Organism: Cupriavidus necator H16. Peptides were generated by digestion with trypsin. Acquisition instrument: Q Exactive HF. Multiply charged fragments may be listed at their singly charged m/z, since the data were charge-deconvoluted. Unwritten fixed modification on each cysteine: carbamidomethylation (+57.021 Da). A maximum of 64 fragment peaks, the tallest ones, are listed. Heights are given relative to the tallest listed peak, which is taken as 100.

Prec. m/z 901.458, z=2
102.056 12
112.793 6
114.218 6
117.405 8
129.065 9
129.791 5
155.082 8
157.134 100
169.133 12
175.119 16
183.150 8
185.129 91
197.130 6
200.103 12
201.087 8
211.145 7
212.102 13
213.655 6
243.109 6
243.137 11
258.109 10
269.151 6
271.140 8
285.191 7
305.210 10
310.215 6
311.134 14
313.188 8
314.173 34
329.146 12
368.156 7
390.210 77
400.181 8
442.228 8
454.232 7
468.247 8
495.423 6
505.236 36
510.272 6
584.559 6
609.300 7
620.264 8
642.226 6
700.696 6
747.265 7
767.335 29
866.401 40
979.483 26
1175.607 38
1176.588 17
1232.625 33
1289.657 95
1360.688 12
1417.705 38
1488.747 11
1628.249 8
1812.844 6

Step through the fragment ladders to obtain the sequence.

The precursor sits at m/z 901.458 with charge 2+, so the neutral mass is 1800.901 Da.

y ions in order from the C-terminus, measured from water plus a proton (19.018):
y1 175.119: +156.101 = R
y ion 390.210: +215.091 = possibly N + T, or Q + S
y ion 505.236: +115.026 = D
y ion 620.264: +115.028 = D
y ion 767.335: +147.071 = F
y ion 866.401: +99.066 = V
y ion 979.483: +113.082 = L/I
y ion 1175.607: +196.124 = possibly P + V
y ion 1232.625: +57.018 = G
y ion 1289.657: +57.032 = G
y ion 1360.688: +71.031 = A
y ion 1417.705: +57.017 = G
y ion 1488.747: +71.042 = A
Spacing between the final y ion and MH+: 313.16 = a stretch of undetermined residues

b series from the N-terminal end, starting value H+ (1.007):
b2 185.129: +184.122 = possibly A + L/I
b3 314.173: +129.044 = E
b ion 442.228: +128.055 = possibly Q, or A + G

From these steps alone: [184.122 Da]EAGAGG[196.124 Da]LVFDD[215.091 Da]R. Any L could be I.

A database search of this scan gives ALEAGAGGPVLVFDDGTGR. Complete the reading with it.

184.122 Da is AL, whose residues add up to 184.121.
196.124 Da is PV, whose residues add up to 196.121.
215.091 Da is GTG, whose residues add up to 215.091.
Peptide mass: 1800.901 Da (calculated).

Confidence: 99%
Fragment ions: 102.056 is Imm-E, 129.065 is int AG, 155.082 is int GP, 157.134 is a2, 169.133 is int PV-CO, 175.119 is y1, 185.129 is b2, 197.130 is int PV, 200.103 is int AGA, 201.087 is int EA, 212.102 is int GGP, 243.109 is int GAGG, 258.109 is int EAG, 310.215 is int PVL, 314.173 is b3, 329.146 is int EAGA, 390.210 is y4, 442.228 is b5, 505.236 is y5, 609.300 is b8-H2O, 620.264 is y6, 767.335 is y7, 866.401 is y8, 979.483 is y9, 1175.607 is y11, 1232.625 is y12, 1289.657 is y13, 1360.688 is y14, 1417.705 is y15, 1488.747 is y16